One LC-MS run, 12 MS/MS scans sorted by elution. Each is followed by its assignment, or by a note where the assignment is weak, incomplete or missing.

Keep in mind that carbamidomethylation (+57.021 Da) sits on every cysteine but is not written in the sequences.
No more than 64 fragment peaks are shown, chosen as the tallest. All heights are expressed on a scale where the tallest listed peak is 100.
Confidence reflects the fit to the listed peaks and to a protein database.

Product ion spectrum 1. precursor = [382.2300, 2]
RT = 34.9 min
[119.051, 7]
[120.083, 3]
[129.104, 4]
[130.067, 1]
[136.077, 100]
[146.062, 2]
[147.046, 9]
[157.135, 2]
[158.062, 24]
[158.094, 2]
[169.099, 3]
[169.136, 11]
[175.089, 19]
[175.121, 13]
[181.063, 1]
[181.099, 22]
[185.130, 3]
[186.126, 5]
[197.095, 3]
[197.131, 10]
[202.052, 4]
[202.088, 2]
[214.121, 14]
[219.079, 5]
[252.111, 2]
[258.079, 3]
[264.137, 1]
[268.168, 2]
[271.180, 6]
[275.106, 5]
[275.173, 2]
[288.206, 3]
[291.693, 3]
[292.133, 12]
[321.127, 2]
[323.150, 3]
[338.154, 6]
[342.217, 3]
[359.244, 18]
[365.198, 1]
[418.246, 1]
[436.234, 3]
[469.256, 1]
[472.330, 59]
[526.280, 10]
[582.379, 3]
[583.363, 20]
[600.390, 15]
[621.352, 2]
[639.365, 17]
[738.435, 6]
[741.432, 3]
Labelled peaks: 136.08 (imm. Y), 157.14 (int(IA-CO)), 158.09 (y1-NH3), 175.12 (y1), 185.13 (int(IA)), 264.14 (a2), 271.18 (y2-NH3), 275.11 (b2-NH3), 288.21 (y2), 292.13 (b2), 342.22 (y3-NH3), 359.24 (y3), 472.33 (y4), 583.36 (y5-NH3), 600.39 (y5)
Top hit: YQIAIR, highly likely, 90%; else YQLALR, less likely, 5%
Mass alone cannot separate the I and L versions.

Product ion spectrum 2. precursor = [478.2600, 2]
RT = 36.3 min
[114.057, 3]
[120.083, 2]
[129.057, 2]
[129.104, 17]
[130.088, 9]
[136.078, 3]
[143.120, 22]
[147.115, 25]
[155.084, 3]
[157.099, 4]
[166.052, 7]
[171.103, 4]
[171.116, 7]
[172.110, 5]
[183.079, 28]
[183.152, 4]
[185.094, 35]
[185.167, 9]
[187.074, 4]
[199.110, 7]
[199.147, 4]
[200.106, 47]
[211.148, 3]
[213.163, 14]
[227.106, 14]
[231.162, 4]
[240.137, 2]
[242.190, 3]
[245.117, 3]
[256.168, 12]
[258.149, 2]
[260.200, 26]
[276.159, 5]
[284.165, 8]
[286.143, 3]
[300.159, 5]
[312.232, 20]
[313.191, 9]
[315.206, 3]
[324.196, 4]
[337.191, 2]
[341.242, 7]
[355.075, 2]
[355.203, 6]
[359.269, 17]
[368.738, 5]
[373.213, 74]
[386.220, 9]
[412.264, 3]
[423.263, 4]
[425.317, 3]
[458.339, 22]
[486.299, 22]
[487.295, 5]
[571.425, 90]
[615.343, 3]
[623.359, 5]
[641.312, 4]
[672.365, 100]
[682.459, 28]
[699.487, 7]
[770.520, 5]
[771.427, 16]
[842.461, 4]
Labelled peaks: 114.06 (b1), 129.10 (y1-H2O), 130.09 (y1-NH3), 143.12 (int(AV-CO)), 147.12 (y1), 157.10 (a2), 171.12 (int(AV)), 183.15 (int(LP-CO)), 185.09 (b2), 187.07 (int(GE)), 199.11 (int(PE-CO)), 211.15 (int(LP)), 227.11 (int(PE)), 256.17 (a3), 258.15 (y2-H2O), 276.16 (y2), 284.17 (b3), 286.14 (int(VGE)), 300.16 (int(GEL)), 355.20 (y3-H2O), 373.21 (y3), 386.22 (y7²⁺), 486.30 (y4), 615.34 (y5), 672.37 (y6), 771.43 (y7)
Top hit: [Acetyl]-AAVGELPEK, almost certain, 99%

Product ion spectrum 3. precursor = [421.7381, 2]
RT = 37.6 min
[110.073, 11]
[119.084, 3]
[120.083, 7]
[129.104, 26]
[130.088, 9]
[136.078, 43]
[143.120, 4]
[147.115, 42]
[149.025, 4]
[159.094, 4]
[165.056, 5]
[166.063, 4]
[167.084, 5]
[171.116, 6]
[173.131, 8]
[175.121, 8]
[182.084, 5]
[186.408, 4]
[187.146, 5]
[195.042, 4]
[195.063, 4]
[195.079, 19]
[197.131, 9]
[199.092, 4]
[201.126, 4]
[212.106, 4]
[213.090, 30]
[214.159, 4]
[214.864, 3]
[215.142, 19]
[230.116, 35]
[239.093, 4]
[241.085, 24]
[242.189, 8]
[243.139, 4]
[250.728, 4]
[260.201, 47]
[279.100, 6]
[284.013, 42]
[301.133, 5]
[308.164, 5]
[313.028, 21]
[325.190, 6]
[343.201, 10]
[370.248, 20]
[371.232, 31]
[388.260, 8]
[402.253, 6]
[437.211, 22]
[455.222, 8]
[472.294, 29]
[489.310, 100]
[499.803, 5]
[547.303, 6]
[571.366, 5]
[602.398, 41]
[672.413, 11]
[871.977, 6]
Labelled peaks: 129.10 (y1-H2O), 130.09 (y1-NH3), 147.12 (y1), 187.15 (int(LT-CO)), 197.13 (int(LT-H2O)), 212.11 (int(TQ-H2O)), 213.09 (a2), 215.14 (int(LT)), 230.12 (int(TQ)), 241.09 (b2), 242.19 (y2-H2O), 243.14 (int(EL)), 260.20 (y2), 325.19 (int(LTQ-H2O)), 343.20 (int(LTQ)), 370.25 (y3-H2O), 371.23 (y3-NH3), 388.26 (y3), 437.21 (b4-H2O), 455.22 (b4), 489.31 (y4), 602.40 (y5)
Top hit: [Gln->pyro-Glu]-QELTQIK, about even, 50%; else [Gln->pyro-Glu]-QELTQLK, about even, 50%
Mass alone cannot separate the I and L versions.

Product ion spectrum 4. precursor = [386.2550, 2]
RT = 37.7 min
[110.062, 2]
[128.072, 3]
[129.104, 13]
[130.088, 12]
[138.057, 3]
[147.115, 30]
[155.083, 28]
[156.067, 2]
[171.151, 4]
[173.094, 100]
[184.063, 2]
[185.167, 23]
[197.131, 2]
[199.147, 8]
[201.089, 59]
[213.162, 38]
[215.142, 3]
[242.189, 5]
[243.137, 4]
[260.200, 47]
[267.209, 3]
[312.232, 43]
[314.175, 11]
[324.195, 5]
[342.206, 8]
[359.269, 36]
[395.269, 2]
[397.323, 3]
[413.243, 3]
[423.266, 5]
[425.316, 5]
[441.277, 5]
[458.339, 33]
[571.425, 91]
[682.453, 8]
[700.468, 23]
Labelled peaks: 129.10 (y1-H2O), 130.09 (y1-NH3), 147.12 (y1), 171.15 (int(VV-CO)), 173.09 (a2), 184.06 (b2-NH3), 185.17 (int(LV-CO)), 199.15 (int(VV)), 201.09 (b2), 213.16 (int(LV)), 215.14 (int(Q[Deamidated]L-CO)), 242.19 (y2-H2O), 243.14 (int(Q[Deamidated]L)), 260.20 (y2), 312.23 (int(LVV)), 314.18 (b3), 342.21 (int(Q[Deamidated]LV)), 359.27 (y3), 413.24 (b4), 425.32 (int(LVVI)), 441.28 (int(Q[Deamidated]LVV)), 458.34 (y4), 571.43 (y5), 700.47 (y6)
Top hit: AQ[Deamidated]LVVIK, almost certain, 99%

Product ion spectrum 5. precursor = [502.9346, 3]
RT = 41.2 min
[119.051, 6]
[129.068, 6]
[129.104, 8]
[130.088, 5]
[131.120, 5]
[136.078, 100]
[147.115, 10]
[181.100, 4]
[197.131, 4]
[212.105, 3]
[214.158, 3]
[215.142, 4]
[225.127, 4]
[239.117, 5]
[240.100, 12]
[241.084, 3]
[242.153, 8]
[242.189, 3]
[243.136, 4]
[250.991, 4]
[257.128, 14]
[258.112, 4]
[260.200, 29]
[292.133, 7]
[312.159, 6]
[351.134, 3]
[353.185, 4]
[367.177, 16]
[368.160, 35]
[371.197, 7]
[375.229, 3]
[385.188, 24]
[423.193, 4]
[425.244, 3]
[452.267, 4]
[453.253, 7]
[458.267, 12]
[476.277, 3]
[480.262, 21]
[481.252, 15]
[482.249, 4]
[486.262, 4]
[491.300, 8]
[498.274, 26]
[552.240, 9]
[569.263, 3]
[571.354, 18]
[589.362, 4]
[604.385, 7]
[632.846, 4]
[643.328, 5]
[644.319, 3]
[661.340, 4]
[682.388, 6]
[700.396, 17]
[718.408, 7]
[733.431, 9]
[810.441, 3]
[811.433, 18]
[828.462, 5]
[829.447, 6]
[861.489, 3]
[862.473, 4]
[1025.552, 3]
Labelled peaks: 129.10 (y1-H2O), 130.09 (y1-NH3), 136.08 (imm. Y), 147.12 (y1), 197.13 (int(LT-H2O)), 214.16 (int(QI-CO)), 215.14 (int(LT)), 225.13 (int(EL-H2O)), 239.12 (b2-H2O), 240.10 (b2-NH3), 242.15 (int(QI)), 242.19 (y2-H2O), 243.14 (int(EL)), 257.13 (b2), 258.11 (int(QE)), 260.20 (y2), 292.13 (int(YQ)), 353.19 (int(QEL-H2O)), 367.18 (b3-H2O), 368.16 (b3-NH3), 371.20 (int(QEL)), 375.23 (y3), 385.19 (b3), 458.27 (y4-H2O), 476.28 (y4), 480.26 (b4-H2O), 498.27 (b4), 571.35 (y5-H2O), 589.36 (y5), 643.33 (b5-H2O), 661.34 (b5), 700.40 (y6-H2O), 718.41 (y6), 828.46 (y7-H2O), 829.45 (y7-NH3)
Top hit: QQQIYQELTDLK, almost certain, 99%

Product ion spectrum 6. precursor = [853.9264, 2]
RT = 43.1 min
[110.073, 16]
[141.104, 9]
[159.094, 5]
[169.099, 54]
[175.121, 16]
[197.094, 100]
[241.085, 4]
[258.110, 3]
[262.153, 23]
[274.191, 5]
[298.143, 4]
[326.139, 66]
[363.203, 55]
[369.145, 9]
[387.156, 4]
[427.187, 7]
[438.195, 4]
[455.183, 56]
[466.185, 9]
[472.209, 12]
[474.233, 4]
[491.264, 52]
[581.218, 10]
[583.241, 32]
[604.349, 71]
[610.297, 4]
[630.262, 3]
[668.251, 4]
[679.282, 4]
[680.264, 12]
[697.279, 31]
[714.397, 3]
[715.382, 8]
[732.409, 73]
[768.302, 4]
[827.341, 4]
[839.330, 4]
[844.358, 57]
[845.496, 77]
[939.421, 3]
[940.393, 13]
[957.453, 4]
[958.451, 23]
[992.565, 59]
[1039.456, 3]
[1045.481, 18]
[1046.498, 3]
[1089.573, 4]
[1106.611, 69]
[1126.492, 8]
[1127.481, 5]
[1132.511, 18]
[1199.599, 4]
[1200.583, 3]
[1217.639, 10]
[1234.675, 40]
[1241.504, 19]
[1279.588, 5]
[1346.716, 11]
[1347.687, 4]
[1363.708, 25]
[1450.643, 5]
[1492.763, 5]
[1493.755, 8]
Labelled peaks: 175.12 (y1), 197.09 (b2-H2O), 258.11 (int(EQ)), 262.15 (y2), 326.14 (b3-H2O), 363.20 (y3), 369.15 (int(EEQ-H2O)), 387.16 (int(EEQ)), 455.18 (b4-H2O), 474.23 (y4-NH3), 491.26 (y4), 583.24 (b5-H2O), 604.35 (y5), 714.40 (y6-H2O), 715.38 (y6-NH3), 732.41 (y6), 844.36 (b7-H2O), 845.50 (y7), 957.45 (b8-H2O), 992.57 (y8), 1089.57 (y9-NH3), 1106.61 (y9), 1217.64 (y10-NH3), 1234.68 (y10), 1363.71 (y11), 1492.76 (y12), 1493.76 (y12 isotope)
Top hit: [Acetyl]-TAEEQNFLQLQTSR, almost certain, 99%

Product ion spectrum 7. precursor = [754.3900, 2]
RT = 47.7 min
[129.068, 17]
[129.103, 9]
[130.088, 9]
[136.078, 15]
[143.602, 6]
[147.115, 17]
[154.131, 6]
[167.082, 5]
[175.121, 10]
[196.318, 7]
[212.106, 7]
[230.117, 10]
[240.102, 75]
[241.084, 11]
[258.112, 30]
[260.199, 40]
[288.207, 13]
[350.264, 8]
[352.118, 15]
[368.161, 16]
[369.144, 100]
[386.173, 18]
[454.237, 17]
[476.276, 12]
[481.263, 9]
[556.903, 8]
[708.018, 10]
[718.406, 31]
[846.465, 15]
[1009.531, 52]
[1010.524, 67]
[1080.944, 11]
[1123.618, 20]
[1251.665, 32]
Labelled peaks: 129.10 (y1-H2O), 130.09 (y1-NH3), 136.08 (imm. Y), 147.12 (y1), 230.12 (a2), 240.10 (b2-H2O), 241.08 (b2-NH3), 258.11 (b2), 260.20 (y2), 368.16 (b3-H2O), 369.14 (b3-NH3), 386.17 (b3), 476.28 (y4), 718.41 (y6), 846.47 (y7), 1009.53 (y8)
Top hit: QQ[Deamidated]QIYQELTDLK, more likely than not, 75%; else Q[Deamidated]QQIYQELTDLK, less likely, 15%; else QQQ[Deamidated]IYQELTDLK, less likely, 5%
Too few site-determining ions to place the modification firmly.

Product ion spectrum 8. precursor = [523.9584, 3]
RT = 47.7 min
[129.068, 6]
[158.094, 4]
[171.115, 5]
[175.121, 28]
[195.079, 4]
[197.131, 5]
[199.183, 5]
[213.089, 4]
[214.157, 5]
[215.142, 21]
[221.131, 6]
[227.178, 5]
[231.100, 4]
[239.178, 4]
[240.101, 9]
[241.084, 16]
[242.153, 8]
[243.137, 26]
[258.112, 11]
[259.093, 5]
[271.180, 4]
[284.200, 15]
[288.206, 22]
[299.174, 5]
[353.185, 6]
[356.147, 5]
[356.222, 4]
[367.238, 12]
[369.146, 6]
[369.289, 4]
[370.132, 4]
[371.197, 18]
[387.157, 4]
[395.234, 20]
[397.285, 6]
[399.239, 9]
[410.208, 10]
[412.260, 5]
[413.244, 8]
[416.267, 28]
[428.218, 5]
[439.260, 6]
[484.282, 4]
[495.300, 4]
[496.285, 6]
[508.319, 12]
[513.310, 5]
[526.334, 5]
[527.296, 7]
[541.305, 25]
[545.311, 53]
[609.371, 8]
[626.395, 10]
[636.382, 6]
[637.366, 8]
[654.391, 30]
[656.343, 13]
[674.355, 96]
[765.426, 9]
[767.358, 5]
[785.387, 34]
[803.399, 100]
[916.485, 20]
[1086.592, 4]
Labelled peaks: 158.09 (y1-NH3), 171.12 (int(LG)), 175.12 (y1), 199.18 (int(LL-CO)), 214.16 (int(QL-CO)), 215.14 (a2), 227.18 (int(LL)), 242.15 (int(QL)), 243.14 (b2), 258.11 (int(Q[Deamidated]Q)), 271.18 (y2-NH3), 284.20 (int(LGL)), 288.21 (y2), 299.17 (int(QLG)), 353.19 (b3-H2O), 356.22 (int(LLE)), 369.15 (int(EEQ-H2O)), 371.20 (b3), 387.16 (int(EEQ)), 397.29 (int(LGLL)), 399.24 (y3-NH3), 412.26 (int(QLGL)), 413.24 (int(GLLE)), 416.27 (y3), 428.22 (int(Q[Deamidated]QLG)), 484.28 (b4), 513.31 (a5), 527.30 (y4-H2O), 541.31 (b5), 545.31 (y4), 626.40 (a6), 636.38 (b6-H2O), 637.37 (b6-NH3), 654.39 (b6), 656.34 (y5-H2O), 674.36 (y5), 785.39 (y6-H2O), 803.40 (y6), 916.49 (y7), 1086.59 (y9)
Top hit: LQ[Deamidated]QLGLLEEEQLR, highly likely, 85%; else LQQ[Deamidated]LGLLEEEQLR, less likely, 10%
Too few site-determining ions to place the modification firmly.

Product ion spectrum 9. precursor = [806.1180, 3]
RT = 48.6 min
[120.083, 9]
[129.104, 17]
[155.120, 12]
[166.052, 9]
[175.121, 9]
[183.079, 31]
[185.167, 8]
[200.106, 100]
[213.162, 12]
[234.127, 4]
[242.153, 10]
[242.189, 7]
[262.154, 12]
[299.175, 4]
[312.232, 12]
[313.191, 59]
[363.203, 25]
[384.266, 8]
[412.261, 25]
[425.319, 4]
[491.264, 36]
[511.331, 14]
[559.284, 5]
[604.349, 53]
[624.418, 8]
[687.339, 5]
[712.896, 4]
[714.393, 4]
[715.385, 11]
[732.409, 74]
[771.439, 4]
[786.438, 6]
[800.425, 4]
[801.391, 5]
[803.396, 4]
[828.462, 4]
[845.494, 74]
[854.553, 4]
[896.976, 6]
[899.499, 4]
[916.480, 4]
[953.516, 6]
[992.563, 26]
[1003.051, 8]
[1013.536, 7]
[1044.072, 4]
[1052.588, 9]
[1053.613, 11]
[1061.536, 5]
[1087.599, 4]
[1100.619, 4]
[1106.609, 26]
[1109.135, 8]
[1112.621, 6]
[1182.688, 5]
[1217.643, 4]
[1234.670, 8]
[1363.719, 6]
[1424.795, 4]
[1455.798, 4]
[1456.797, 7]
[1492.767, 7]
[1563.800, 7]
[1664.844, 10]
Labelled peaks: 120.08 (imm. F), 175.12 (y1), 183.08 (b2-NH3), 185.17 (int(LV-CO)), 200.11 (b2), 213.16 (int(LV)), 242.15 (int(QL)), 242.19 (int(IK)), 262.15 (y2), 312.23 (int(LVV)), 313.19 (b3), 363.20 (y3), 384.27 (a4), 412.26 (b4), 425.32 (int(LVVI)), 491.26 (y4), 511.33 (b5), 604.35 (y5), 624.42 (b6), 712.90 (b13²⁺), 714.39 (y6-H2O), 715.39 (y6-NH3), 732.41 (y6), 786.44 (b14²⁺), 828.46 (y7-NH3), 845.49 (y7), 896.98 (y15²⁺), 953.52 (y16²⁺), 992.56 (y8), 1003.05 (y17²⁺), 1044.07 (y18-NH3²⁺), 1052.59 (y18²⁺), 1100.62 (y19-NH3²⁺), 1106.61 (y9), 1109.14 (y19²⁺), 1112.62 (b20-H2O²⁺), 1182.69 (b11), 1217.64 (y10-NH3), 1234.67 (y10), 1363.72 (y11), 1424.80 (b13), 1492.77 (y12), 1563.80 (y13), 1664.84 (y14)
Top hit: AQLVVIKTAEEQNFLQLQTSR, almost certain, 99%

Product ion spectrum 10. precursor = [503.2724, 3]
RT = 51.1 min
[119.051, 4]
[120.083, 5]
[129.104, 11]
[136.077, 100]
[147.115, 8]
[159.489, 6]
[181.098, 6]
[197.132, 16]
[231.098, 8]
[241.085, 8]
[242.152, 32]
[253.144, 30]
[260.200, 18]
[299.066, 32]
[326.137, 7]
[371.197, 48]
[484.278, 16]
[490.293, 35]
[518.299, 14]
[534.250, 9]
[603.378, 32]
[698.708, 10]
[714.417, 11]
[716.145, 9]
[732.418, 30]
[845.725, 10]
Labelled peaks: 129.10 (y1-H2O), 136.08 (imm. Y), 147.12 (y1), 231.10 (int(TE)), 242.15 (b2), 260.20 (y2), 371.20 (b3), 484.28 (b4), 490.29 (y4), 603.38 (y5), 714.42 (y6-H2O), 732.42 (y6)
Top hit: LQEIYQ[Deamidated]ELTELK, highly likely, 95%; else LQEIYQELTELK at M+1, less likely, 5%
Either deamidation, or the instrument picked a heavier isotope.

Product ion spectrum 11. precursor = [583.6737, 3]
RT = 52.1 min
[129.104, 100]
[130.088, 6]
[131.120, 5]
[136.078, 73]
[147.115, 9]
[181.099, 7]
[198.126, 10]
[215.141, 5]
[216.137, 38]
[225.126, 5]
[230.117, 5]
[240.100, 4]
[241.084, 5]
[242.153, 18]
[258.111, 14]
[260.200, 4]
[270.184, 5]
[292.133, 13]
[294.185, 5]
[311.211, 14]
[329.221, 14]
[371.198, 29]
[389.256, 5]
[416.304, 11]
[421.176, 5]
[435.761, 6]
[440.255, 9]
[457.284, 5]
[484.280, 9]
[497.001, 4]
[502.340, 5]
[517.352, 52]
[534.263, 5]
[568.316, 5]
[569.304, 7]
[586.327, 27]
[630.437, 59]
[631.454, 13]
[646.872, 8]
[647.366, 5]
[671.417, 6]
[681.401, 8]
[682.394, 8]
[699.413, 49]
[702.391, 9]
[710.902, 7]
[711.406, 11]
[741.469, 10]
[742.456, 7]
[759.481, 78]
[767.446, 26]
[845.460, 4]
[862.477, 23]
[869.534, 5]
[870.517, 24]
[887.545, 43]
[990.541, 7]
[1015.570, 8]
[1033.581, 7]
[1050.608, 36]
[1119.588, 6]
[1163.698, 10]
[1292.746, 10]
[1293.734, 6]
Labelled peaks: 129.10 (y1-H2O), 130.09 (y1-NH3), 136.08 (imm. Y), 147.12 (y1), 198.13 (b2-H2O), 215.14 (int(LT)), 216.14 (b2), 230.12 (int(QE-CO)), 240.10 (int(QE-H2O)), 242.15 (int(LQ)), 258.11 (int(QE)), 260.20 (y2), 292.13 (int(YQ)), 311.21 (b3-H2O), 329.22 (b3), 371.20 (int(LQE)), 416.30 (y3), 421.18 (int(YQE)), 435.76 (y7-NH3²⁺), 440.26 (b4-NH3), 457.28 (b4), 484.28 (int(LQEI)), 517.35 (y4), 534.26 (int(QEIY)), 568.32 (b5-H2O), 569.30 (b5-NH3), 586.33 (b5), 630.44 (y5), 646.87 (y10²⁺), 671.42 (a6), 681.40 (b6-H2O), 699.41 (b6), 702.39 (y11-NH3²⁺), 710.90 (y11²⁺), 711.41 (y11²⁺ isotope), 741.47 (y6-H2O), 742.46 (y6-NH3), 759.48 (y6), 767.45 (y12²⁺), 862.48 (b7), 869.53 (y7-H2O), 870.52 (y7-NH3), 887.55 (y7), 990.54 (b8), 1033.58 (y8-NH3), 1050.61 (y8), 1119.59 (b9), 1163.70 (y9), 1292.75 (y10)
Top hit: SKLQEIYQELTRLK, almost certain, 99%

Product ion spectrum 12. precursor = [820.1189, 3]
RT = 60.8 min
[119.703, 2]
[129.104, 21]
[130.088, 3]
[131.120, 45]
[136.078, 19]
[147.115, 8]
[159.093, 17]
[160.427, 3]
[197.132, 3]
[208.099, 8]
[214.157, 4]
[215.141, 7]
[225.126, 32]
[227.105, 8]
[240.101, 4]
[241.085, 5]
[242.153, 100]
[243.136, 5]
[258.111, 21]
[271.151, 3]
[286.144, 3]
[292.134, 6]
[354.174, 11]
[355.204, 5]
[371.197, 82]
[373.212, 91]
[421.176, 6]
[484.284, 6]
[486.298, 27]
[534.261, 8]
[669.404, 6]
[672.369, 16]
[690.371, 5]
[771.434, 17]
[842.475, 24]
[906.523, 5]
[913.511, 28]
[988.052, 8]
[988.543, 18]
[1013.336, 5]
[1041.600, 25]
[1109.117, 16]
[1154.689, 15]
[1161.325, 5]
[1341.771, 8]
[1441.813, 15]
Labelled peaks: 129.10 (y1-H2O), 130.09 (y1-NH3), 136.08 (imm. Y), 147.12 (y1), 159.09 (imm. W), 197.13 (int(LT-H2O)), 214.16 (a2), 215.14 (int(LT)), 225.13 (b2-NH3), 227.11 (int(PE)), 240.10 (int(QE-H2O)), 242.15 (b2), 243.14 (int(EI)), 258.11 (int(QE)), 286.14 (int(VGE)), 292.13 (int(YQ)), 354.17 (b3-NH3), 355.20 (y3-H2O), 371.20 (b3), 373.21 (y3), 421.18 (int(YQE)), 484.28 (b4), 486.30 (y4), 534.26 (int(QEIY)), 672.37 (y6), 771.43 (y7), 842.48 (y8), 913.51 (y9), 988.05 (y17²⁺), 1041.60 (y10), 1109.12 (y19²⁺), 1154.69 (y11), 1441.81 (y13)
Top hit: LQEIYQELTWLKAAVGELPEK, almost certain, 99%

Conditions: The analysed material came from Homo sapiens. The sample was digested using trypsin. These are HCD spectra.